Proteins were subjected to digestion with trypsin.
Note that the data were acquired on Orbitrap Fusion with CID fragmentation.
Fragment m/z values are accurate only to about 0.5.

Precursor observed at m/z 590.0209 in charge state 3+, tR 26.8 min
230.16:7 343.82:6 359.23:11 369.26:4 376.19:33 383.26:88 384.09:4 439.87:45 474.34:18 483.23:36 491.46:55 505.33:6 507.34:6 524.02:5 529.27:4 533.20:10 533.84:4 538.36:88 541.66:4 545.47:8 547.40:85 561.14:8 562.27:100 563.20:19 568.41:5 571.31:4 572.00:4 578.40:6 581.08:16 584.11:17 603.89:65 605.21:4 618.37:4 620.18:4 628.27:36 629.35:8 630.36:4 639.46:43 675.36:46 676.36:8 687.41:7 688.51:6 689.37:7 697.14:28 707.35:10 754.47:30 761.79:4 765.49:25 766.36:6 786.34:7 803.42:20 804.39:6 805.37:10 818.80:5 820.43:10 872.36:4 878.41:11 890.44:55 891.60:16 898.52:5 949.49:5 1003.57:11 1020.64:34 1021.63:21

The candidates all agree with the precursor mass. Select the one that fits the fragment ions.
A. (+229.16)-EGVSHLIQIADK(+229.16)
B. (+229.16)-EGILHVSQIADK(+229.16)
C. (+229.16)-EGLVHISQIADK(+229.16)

Option: C; peptide: (+229.16)-EGLVHISQIADK(+229.16). Matched b and y ions stand at 12 for A, 16 for B and 21 for C.

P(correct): 99%
Annotation: 359.23 b1 or y1-NH3, 376.19 y1, 383.26 b5^2, 439.87 b6^2, 474.34 b7-H2O^2, 483.23 b7^2, 529.27 b3, 538.36 b8-H2O^2, 547.40 b8^2, 562.27 y3, 563.20 y3 M+1, 584.11 precursor-H2O^3, 603.89 b9^2, 628.27 b4, 629.35 b4 M+1, 639.46 b10^2, 675.36 y4, 676.36 y4 M+1, 697.14 b11^2 or y11-NH3^2, 765.49 b5, 766.36 b5 M+1, 803.42 y5, 804.39 y5 M+1, 878.41 b6, 890.44 y6, 891.60 y6 M+1, 1003.57 y7